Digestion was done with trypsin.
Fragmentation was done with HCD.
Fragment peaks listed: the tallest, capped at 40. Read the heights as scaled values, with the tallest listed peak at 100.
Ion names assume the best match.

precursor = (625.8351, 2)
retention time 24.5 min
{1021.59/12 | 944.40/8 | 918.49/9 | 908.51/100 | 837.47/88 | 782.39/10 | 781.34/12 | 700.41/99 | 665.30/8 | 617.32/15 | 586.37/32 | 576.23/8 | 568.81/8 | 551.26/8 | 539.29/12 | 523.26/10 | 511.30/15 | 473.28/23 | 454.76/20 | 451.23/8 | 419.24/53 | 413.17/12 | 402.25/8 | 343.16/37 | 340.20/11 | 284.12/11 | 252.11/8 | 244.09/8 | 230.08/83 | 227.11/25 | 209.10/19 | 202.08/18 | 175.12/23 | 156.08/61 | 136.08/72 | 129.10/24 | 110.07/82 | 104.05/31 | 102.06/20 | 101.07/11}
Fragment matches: y1 = 175.12; y3 = 402.25; y4 = 473.28; y5 = 586.37; y6 = 700.41; y7 = 837.47; y7^2 = 419.24; y8 = 908.51; y8^2 = 454.76; y9 = 1021.59; y9^2 = 511.30; y10^2 = 568.81; b2 = 230.08; b3 = 343.16; b5 = 551.26; b6 = 665.30; a2 = 202.08; a5 = 523.26; prec-17^2 = 617.32; internal AH = 209.10; internal HN = 252.11; Q immonium = 101.07; H immonium = 110.07
Best candidate: NDIAHNLAQVR 99%
Modified residues: none; Error: +2.3 ppm; Matched intensity: 69%; Bonds covered: 9 of 10; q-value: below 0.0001; Neutral mass: 1249.656 Da